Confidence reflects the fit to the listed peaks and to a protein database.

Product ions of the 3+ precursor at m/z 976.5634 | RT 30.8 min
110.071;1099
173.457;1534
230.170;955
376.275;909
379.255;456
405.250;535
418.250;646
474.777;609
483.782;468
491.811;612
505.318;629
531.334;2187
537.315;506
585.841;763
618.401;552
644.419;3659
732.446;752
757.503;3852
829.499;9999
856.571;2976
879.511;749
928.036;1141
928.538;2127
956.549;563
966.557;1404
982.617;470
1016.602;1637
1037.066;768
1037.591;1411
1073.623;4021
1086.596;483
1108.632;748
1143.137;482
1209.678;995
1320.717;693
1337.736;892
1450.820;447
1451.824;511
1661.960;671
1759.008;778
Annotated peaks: y1 +K(tmt) 376.275, y2 +E 505.318, y3 +L 618.401, y4 +N 732.446, y5 +P 829.499, y6 +H 966.557, y6++ 483.782, y7 +A 1037.591, y8 +A 1108.632, y9 +T 1209.678, y10 +Q 1337.736, y11 +I 1450.820, y14++ +PPL 879.511, y15++ +P 928.036, y16++ +G 956.549, b2 +(tmt)-ST 418.250, b3 +L 531.334, b4 +I 644.419, b5 +L 757.503, b6 +V 856.571, b7 +C(cam) 1016.602, b8 +G 1073.623, y6-H2O++ 474.777, y10-NH3 1320.717, internal PPPL 405.250, imm H 110.071, intact tag 230.170, y15++ isotope 928.538, y11 isotope 1451.824
Shortlist:
1. (tmt)-STLILVC(cam)GPPPLIQTAAHPNLEK(tmt) | 0.99
PTMs: a TMT 6/10/11-plex tag on the N-terminus, carbamidomethylation on C7 and a TMT 6/10/11-plex tag on K23
Elemental formula: C127[13C]8H225N31[15N]2O36S
Calculated monoisotopic mass: 2926.6720 Da
Intensity explained: 86%
Protein match: NADH-cytochrome b5 reductase 2 (CYB5R2, Q6BCY4)
Precursor neutral mass: 2926.668 Da
Stretches of unproven order: S1-T2, P10-L12

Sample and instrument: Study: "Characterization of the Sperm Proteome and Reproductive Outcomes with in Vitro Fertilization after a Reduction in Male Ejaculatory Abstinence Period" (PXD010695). Sample from Homo sapiens. The sample: material: sperm from semen; clinical group: normal. The enzyme used for digestion was trypsin. How were the spectra acquired? On Orbitrap Fusion, using HCD.